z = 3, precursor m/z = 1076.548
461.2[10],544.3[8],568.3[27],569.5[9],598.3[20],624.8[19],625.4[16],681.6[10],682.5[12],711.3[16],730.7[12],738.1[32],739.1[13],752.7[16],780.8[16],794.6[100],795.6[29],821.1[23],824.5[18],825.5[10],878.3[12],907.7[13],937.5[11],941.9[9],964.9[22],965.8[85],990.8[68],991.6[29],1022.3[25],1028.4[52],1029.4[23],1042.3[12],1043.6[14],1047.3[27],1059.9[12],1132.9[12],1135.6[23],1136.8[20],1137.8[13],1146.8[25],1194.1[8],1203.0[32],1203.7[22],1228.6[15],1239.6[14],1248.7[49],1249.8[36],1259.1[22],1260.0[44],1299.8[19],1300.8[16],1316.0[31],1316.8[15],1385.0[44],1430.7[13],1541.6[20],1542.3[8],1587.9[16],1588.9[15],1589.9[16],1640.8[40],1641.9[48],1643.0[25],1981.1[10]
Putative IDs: {"KLEHQDRIDIPELPEDAGSFLIIHQGEQ": "99%"}
Cleavages seen: 13 of 27; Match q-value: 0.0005; Observed mass: 3226.622 Da; Order not shown by the fragments: K1-D6, R7-D9, P14-D16, G18-F20, Q25-Q28
Peak labels: y_4 461.2, b_9²⁺ 568.3, y_5 598.3, b_10²⁺ 624.8, y_6 711.3, b_12²⁺ 738.1, b_13²⁺ 794.6, y_15²⁺ 821.1, y_7 824.5, y_7+i 825.5, b_15²⁺ or y_24³⁺ 907.7, y_8 937.5, y_17²⁺ 941.9, b_16²⁺ 964.9, y_18²⁺ 990.8, y_19²⁺ 1047.3, b_9 1135.6, b_9+i 1136.8, b_21²⁺ 1203.0, y_11 1228.6, y_22²⁺ 1239.6, b_10 1248.7, b_10+i 1249.8, b_22²⁺ 1259.1, y_12 1299.8, y_12+i 1300.8, b_23²⁺ 1316.0, b_27²⁺ or y_27-H2O²⁺ 1541.6, b_13 1587.9, b_13+i 1588.9, y_15 1640.8, y_15+i 1641.9

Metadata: organism=Staphylococcus aureus subsp. aureus str. Newman. Conditions of this sample: strain: Newman; material: cells; medium: chemically defined medium without methionine; treatment: methionine addition after methionine deprivation; dose: 10 mM methionine. Proteolytic enzyme: trypsin. MS2 resolution: low (0.5 m/z tolerance).